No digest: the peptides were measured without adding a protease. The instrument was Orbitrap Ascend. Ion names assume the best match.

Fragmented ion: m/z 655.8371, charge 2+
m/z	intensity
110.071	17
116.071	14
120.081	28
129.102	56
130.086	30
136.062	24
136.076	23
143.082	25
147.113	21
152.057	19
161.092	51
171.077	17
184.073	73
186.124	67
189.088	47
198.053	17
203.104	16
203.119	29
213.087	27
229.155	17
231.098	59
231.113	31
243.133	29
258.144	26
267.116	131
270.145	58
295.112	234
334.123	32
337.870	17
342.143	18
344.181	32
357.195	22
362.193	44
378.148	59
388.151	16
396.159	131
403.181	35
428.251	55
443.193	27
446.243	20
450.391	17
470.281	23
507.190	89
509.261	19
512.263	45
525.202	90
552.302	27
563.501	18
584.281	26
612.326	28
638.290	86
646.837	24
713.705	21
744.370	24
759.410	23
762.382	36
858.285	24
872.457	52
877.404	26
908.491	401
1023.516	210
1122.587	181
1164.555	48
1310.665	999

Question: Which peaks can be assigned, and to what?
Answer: y1-H2O 129.10, y1-NH3 130.09, immonium Y 136.08, y1 147.11, a2 161.09, b2-H2O 171.08, b2 189.09, y2-H2O 258.14, b3-H2O 270.15, int. PMK 357.20, b4 403.18, int. VDPM 443.19, y7-NH3(2+) 446.24, int. PMKL 470.28, b9-H2O(2+) 509.26, y8(2+) 512.26, y4 552.30, y10(2+) 612.33, precursor-H2O(2+) 646.84, int. PMKLYE 762.38, b8 872.46, y7 908.49, y8 1023.52, y9 1122.59, b10 1164.56, precursor 1310.67

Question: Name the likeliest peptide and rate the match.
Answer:
  STVDPMKLYEK, confident

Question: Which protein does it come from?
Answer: Chorion-specific transcription factor GCMa (GCM1, Q9NP62), residues 255 to 265.

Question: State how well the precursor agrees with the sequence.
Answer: The calculated m/z is 655.8367, so the error is +0.7 ppm.

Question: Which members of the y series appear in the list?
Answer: y1, y4, y7, y8, y9 and y10.